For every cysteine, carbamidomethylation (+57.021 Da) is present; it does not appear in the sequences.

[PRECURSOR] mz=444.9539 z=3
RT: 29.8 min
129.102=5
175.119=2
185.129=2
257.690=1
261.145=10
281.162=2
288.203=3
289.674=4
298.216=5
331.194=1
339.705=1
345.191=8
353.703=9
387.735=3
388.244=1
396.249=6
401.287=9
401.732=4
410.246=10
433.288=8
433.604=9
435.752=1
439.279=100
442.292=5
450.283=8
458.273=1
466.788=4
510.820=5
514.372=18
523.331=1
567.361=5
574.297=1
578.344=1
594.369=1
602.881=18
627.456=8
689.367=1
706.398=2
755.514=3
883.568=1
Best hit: KAIHQQILLLR
Confidence: almost certain, 99%
Next best: -
Mods: none; Theoretical neutral mass: 1331.8401 Da; Mass error: -0.2 ppm; Observed mass: 1331.840 Da; Residues the ladder does not order: none
Assignments:
  175.12 y1
  185.13 int AI
  257.69 y4^2+
  281.16 b5-NH3^2+
  288.20 y2
  289.67 b5^2+
  345.19 b6-NH3^2+
  353.70 b6^2+
  401.29 y3
  401.73 b7-NH3^2+
  410.25 b7^2+
  439.28 prec-NH3^3+
  442.29 y7^2+
  450.28 b4
  458.27 b8-NH3^2+
  466.79 b8^2+
  510.82 y8^2+
  514.37 y4
  523.33 b9^2+
  567.36 y9^2+
  578.34 b5
  594.37 y10-NH3^2+
  602.88 y10^2+
  627.46 y5
  689.37 b6-NH3
  706.40 b6
  755.51 y6
  883.57 y7

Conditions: Experimental condition: run type: standard. The data were collected using HCD fragmentation. Material: synthetic peptides.